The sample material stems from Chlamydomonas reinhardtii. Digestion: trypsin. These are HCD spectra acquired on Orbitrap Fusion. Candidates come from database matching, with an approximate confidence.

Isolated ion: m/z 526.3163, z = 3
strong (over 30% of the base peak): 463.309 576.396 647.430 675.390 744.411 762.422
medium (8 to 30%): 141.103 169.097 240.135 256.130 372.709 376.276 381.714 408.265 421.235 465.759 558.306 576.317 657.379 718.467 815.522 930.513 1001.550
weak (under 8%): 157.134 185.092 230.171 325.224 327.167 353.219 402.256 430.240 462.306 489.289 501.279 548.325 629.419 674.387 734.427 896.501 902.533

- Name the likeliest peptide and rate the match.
  * [+229.1629]-TASSVSPAALSK[+229.1629] (0.99)

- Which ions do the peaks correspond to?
  141.103: int PA-CO, 169.097: int PA, 185.092: int SP, 230.171: intact tag, 240.135: int PAA, 256.130: int SPA, 327.167: int SPAA, 353.219: int PAAL, 376.276: y1, 402.256: b2, 408.265: y6++, 463.309: y2, 489.289: b3, 548.325: a4, 558.306: b4-H2O, 576.317: b4, 576.396: y3, 629.419: y4-H2O, 647.430: y4, 657.379: b5-H2O, 675.390: b5, 718.467: y5, 734.427: a6, 744.411: b6-H2O, 762.422: b6, 815.522: y6, 930.513: b8, 1001.550: b9